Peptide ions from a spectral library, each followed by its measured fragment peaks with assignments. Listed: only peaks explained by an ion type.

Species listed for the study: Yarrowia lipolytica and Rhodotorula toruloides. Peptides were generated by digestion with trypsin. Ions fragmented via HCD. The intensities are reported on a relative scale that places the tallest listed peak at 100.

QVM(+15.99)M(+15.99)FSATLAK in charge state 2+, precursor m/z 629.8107
#1 {129.101, 13} (y1-H2O)
#2 {130.085, 6} (y1-NH3)
#3 {147.111, 14} (y1)
#4 {200.138, 21} (a2)
#5 {210.123, 6} (b2-H2O)
#6 {211.108, 4} (b2-NH3)
#7 {218.148, 20} (y2)
#8 {228.134, 5} (b2)
#9 {295.078, 5} (internal M(+15.99)M(+15.99))
#10 {331.231, 10} (y3)
#11 {358.142, 42} (b3-NH3)
#12 {432.281, 10} (y4)
#13 {484.249, 9} (y9-CH4SO++)
#14 {503.319, 12} (y5)
#15 {505.177, 14} (b4-NH3)
#16 {516.248, 25} (y9++)
#17 {565.786, 4} (y10++)
#18 {590.350, 35} (y6)
#19 {620.806, 100} (precursor-H2O++)
#20 {652.250, 4} (b5-NH3)
#21 {737.418, 29} (y7)
#22 {820.457, 8} (y8-CH4SO)
#23 {884.454, 27} (y8)
#24 {910.378, 8} (b8-H2O)
#25 {911.365, 3} (b8-NH3)
#26 {967.488, 19} (y9-CH4SO)
#27 {1023.456, 5} (b9-H2O)
#28 {1031.486, 26} (y9)
Assignment confidence: confident, 99%

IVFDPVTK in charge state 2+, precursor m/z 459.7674
#1 {120.080, 3} (immonium F)
#2 {129.101, 2} (y1-H2O)
#3 {147.111, 3} (y1)
#4 {169.132, 3} (internal PV-CO)
#5 {173.127, 8} (internal VT-CO)
#6 {185.164, 72} (a2)
#7 {197.127, 2} (internal PV)
#8 {201.122, 3} (internal VT)
#9 {213.158, 22} (b2)
#10 {230.148, 3} (y2-H2O)
#11 {248.159, 11} (y2)
#12 {263.101, 2} (internal FD)
#13 {280.164, 1} (internal PVT-H2O)
#14 {298.175, 3} (internal PVT)
#15 {312.154, 1} (internal DPV)
#16 {353.692, 1} (y6++)
#17 {360.154, 3} (internal FDP)
#18 {403.226, 2} (y7++)
#19 {426.269, 1} (y4-H2O)
#20 {444.280, 55} (y4)
#21 {559.307, 7} (y5)
#22 {688.366, 1} (y6-H2O)
#23 {706.375, 100} (y6)
#24 {805.443, 26} (y7)
Assignment confidence: confident, 99%

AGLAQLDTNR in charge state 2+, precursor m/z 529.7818
#1 {129.066, 3} (b2)
#2 {143.118, 3} (internal GL-CO)
#3 {157.133, 4} (internal LA-CO)
#4 {171.112, 3} (internal GL)
#5 {175.119, 7} (y1)
#6 {185.128, 6} (internal LA)
#7 {200.103, 14} (internal AQ)
#8 {214.155, 5} (a3)
#9 {242.150, 53} (b3)
#10 {285.192, 16} (a4)
#11 {289.162, 4} (y2)
#12 {313.187, 34} (b4)
#13 {364.688, 10} (y6-H2O++)
#14 {370.208, 2} (internal GLAQ)
#15 {373.693, 8} (y6++)
#16 {390.210, 23} (y3)
#17 {400.700, 7} (y7-NH3++)
#18 {409.213, 11} (y7++)
#19 {413.251, 4} (a5)
#20 {424.220, 5} (b5-NH3)
#21 {441.245, 10} (b5)
#22 {457.239, 5} (y8-NH3++)
#23 {465.755, 9} (y8++)
#24 {494.264, 3} (y9++)
#25 {505.237, 57} (y4)
#26 {520.778, 11} (precursor-H2O++)
#27 {521.269, 4} (precursor-NH3++)
#28 {526.335, 3} (a6)
#29 {554.331, 5} (b6)
#30 {618.321, 100} (y5)
#31 {669.358, 2} (b7)
#32 {728.370, 6} (y6-H2O)
#33 {729.354, 16} (y6-NH3)
#34 {746.379, 100} (y6)
#35 {800.389, 10} (y7-NH3)
#36 {817.416, 95} (y7)
#37 {930.501, 6} (y8)
#38 {987.517, 4} (y9)
Assignment confidence: confident, 99%

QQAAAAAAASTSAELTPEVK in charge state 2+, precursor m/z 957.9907
#1 {147.112, 8} (y1)
#2 {239.113, 14} (b2-H2O)
#3 {240.096, 19} (b2-NH3)
#4 {257.124, 16} (b2)
#5 {285.155, 8} (internal AAAA)
#6 {311.133, 38} (b3-NH3)
#7 {328.159, 16} (b3)
#8 {381.187, 14} (b4-H2O)
#9 {382.171, 32} (b4-NH3)
#10 {399.198, 14} (b4)
#11 {452.226, 12} (b5-H2O)
#12 {453.207, 52} (b5-NH3)
#13 {470.238, 16} (b5)
#14 {472.274, 82} (y4)
#15 {524.245, 40} (b6-NH3)
#16 {541.272, 21} (b6)
#17 {573.324, 27} (y5)
#18 {594.296, 15} (b7-H2O)
#19 {595.287, 26} (b7-NH3)
#20 {612.309, 16} (b7)
#21 {666.320, 11} (b8-NH3)
#22 {683.352, 15} (b8)
#23 {686.403, 13} (y6)
#24 {948.983, 100} (precursor-H2O++)
#25 {973.521, 16} (y9)
#26 {1074.573, 13} (y10)
#27 {1161.598, 54} (y11)
#28 {1232.634, 55} (y12)
#29 {1303.672, 79} (y13)
#30 {1374.704, 77} (y14)
#31 {1445.744, 51} (y15)
#32 {1516.782, 36} (y16)
#33 {1587.823, 19} (y17)
#34 {1658.844, 26} (y18)
Assignment confidence: confident, 99%